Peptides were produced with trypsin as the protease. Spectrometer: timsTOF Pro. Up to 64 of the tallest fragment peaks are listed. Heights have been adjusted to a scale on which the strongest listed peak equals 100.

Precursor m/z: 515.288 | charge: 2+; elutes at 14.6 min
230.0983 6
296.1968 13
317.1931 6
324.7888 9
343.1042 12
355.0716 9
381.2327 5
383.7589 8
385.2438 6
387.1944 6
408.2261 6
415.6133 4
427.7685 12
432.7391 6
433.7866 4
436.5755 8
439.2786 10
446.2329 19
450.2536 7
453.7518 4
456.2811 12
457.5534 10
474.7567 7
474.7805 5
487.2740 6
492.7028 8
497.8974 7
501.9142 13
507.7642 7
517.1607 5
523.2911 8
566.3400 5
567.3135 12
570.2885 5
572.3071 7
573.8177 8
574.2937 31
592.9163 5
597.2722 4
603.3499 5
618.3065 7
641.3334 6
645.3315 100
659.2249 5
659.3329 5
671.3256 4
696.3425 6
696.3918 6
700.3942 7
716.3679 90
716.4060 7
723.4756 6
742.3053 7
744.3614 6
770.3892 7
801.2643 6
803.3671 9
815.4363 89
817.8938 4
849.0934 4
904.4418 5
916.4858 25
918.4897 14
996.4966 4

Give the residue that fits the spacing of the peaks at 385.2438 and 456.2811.
The residue mass of alanine (A) is 71.0371, which matches the gap of 71.0373.

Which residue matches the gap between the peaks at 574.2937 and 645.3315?
The peaks are 71.0378 apart, matching alanine (A) with residue mass 71.0371.

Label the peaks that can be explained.
| m/z | ion |
|---|---|
| 317.1931 | y3 |
| 446.2329 | y4 |
| 574.2937 | y5 |
| 645.3315 | y6 |
| 716.3679 | y7 |
| 815.4363 | y8 |
| 408.2261 | y8 2+ |
| 916.4858 | y9 |
| 385.2438 | b4 |
| 456.2811 | b5 |
| 296.1968 | b3-H2O |
| 567.3135 | b6-NH3 |

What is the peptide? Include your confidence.
  LTVAAQEAAR: 0.99

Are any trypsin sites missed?
None were missed.